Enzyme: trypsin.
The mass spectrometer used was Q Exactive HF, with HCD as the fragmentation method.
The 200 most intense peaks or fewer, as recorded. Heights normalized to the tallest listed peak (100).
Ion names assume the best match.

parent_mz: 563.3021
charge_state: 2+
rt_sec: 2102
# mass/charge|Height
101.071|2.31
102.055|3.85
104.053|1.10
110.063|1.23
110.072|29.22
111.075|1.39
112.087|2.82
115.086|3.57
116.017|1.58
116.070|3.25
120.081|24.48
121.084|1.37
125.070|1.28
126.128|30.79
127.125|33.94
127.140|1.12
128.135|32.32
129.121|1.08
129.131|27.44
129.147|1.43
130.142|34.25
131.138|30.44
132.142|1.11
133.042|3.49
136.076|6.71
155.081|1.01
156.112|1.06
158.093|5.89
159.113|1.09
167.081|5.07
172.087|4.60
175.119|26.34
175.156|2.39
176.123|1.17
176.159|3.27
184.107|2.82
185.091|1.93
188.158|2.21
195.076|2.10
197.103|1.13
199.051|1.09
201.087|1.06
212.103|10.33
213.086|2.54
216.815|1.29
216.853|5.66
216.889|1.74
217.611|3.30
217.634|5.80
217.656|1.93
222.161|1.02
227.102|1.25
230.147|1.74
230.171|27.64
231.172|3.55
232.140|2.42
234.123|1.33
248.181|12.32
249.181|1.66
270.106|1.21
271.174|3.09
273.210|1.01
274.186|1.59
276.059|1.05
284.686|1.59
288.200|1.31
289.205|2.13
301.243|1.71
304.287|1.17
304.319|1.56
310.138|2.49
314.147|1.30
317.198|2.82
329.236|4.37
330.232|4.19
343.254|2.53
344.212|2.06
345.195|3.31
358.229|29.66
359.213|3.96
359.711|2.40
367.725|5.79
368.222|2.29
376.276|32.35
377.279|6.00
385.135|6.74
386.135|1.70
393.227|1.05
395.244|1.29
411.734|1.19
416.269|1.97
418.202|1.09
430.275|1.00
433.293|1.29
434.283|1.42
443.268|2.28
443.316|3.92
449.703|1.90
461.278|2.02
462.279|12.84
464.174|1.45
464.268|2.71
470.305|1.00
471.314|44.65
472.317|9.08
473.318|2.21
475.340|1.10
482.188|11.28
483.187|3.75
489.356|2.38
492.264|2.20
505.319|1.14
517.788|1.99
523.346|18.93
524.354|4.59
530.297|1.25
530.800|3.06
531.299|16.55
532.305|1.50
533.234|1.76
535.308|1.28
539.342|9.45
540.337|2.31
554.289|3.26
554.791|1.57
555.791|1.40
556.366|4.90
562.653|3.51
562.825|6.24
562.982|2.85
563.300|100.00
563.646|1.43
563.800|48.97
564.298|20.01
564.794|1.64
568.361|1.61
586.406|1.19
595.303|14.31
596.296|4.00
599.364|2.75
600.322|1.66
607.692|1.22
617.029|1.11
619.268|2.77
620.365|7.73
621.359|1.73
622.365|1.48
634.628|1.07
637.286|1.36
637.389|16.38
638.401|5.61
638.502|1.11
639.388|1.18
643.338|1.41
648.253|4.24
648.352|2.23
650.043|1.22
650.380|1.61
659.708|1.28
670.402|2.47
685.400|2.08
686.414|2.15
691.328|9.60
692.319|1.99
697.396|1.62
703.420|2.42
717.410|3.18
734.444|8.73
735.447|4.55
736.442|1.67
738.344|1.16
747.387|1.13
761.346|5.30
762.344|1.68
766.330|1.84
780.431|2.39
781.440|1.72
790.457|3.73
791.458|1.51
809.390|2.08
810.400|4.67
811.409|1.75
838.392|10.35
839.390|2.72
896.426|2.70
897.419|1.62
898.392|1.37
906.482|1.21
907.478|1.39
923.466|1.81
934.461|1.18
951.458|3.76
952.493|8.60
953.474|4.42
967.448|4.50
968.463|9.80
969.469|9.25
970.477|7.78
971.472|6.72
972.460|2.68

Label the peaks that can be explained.
* 112.087 = Imm-R-17
* 120.081 = Imm-F
* 121.084 = Imm-F 13C
* 126.128 = reporter
* 127.125 = reporter
* 128.135 = reporter
* 129.131 = reporter
* 130.142 = reporter
* 131.138 = reporter
* 132.142 = reporter 13C
* 133.042 = Imm-C(cam)
* 158.093 = y1-17
* 175.119 = y1
* 176.123 = y1 13C
* 230.171 = tag ion
* 231.172 = tag ion 13C
* 271.174 = y2-17
* 288.200 = y2
* 289.205 = a1
* 317.198 = b1
* 416.269 = b2
* 531.299 = b3
* 532.305 = b3 13C
* 554.289 = prec-18(2+)
* 554.791 = prec-18(2+) 13C
* 563.300 = prec(2+)
* 563.800 = prec(2+) 13C
* 564.298 = prec(2+) 13C2
* 595.303 = y4
* 691.328 = b4
* 692.319 = y5-18
* 809.390 = y6
* 810.400 = a5
* 811.409 = a5 13C
* 838.392 = b5
* 839.390 = b5 13C

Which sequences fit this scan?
{"[TMT6plex]-SVDC[Carbamidomethyl]FLR": "secure, 98%"}